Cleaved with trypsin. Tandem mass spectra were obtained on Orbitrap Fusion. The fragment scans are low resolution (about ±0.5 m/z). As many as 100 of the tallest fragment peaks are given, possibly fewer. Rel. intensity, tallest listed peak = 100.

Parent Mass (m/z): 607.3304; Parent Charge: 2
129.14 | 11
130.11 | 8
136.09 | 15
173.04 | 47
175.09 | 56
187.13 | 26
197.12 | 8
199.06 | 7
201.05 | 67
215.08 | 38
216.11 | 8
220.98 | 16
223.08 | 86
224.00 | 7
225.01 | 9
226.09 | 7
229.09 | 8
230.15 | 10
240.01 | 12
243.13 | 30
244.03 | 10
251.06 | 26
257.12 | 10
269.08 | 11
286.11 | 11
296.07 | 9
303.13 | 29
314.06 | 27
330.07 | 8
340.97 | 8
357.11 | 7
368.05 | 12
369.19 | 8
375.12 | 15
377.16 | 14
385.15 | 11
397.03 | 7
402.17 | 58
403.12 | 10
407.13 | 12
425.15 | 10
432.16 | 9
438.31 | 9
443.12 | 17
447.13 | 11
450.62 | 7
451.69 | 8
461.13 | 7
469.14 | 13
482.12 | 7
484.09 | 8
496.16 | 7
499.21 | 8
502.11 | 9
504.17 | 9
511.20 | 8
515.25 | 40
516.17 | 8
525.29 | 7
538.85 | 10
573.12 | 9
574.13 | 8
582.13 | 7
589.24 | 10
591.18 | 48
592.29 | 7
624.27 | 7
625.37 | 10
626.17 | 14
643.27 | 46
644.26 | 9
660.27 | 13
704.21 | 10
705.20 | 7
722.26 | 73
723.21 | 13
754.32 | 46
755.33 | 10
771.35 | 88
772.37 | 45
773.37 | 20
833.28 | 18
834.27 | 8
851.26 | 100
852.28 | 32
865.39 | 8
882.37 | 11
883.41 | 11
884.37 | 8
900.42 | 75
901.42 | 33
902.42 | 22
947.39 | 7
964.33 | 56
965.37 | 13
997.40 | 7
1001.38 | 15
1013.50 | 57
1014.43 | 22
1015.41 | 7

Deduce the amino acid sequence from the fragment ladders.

With m/z 607.3304 and charge 2+, the precursor has a neutral mass of 1212.646 Da.

Take water plus a proton (19.018) as the start and read the y series from the C-terminus:
y1 175.09: +156.07 = R
y2 303.13: +128.04 = K/Q
y3 402.17: +99.04 = V
y4 515.25: +113.08 = L/I
y5 643.27: +128.02 = K/Q
y6 771.35: +128.08 = K/Q
y7 900.42: +129.07 = E
y8 1013.50: +113.08 = L/I
Intact peptide (MH+) less the final y ion: 200.15 = tentatively A + E, or L/I + S, or T + V, order unknown

b-ion ladder, read starting at the N-terminus, from a single proton (1.007):
b2 201.05: +200.04 = tentatively A + E, or L/I + S, or T + V, order unknown
b3 314.06: +113.01 = L/I
b4 443.12: +129.06 = E

Result: [gap 200.04]LE(K/Q)(K/Q)LV(K/Q)R, incomplete where a mass is shown. Read L as L or I.

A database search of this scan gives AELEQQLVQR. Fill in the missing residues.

AE accounts for the 200.04 gap (calc. 200.080).
Its calculated mass is 1212.646 Da, and the precursor gives 1212.646.

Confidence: 0.99
Peaks accounted for: y6 at 771.35 | y7 at 900.42 | b2 at 201.05 | y3 at 402.17 | y8 at 1013.50 | y1 at 175.09 | a2 at 173.04 | y5 at 643.27 | y6 13C at 772.37 | y4 at 515.25 | y7 13C at 901.42 | y2 at 303.13 | b3 at 314.06 | y8 13C at 1014.43 | b4 at 443.12 | y3-NH3 at 385.15 | y7-NH3 or a8 at 883.41 | y7-H2O at 882.37 | a3 or y2-NH3 at 286.11 | b4-H2O at 425.15 | y3 13C at 403.12 | b3-H2O at 296.07 | y5 13C at 644.26 | y4 13C at 516.17 | y7++ at 450.62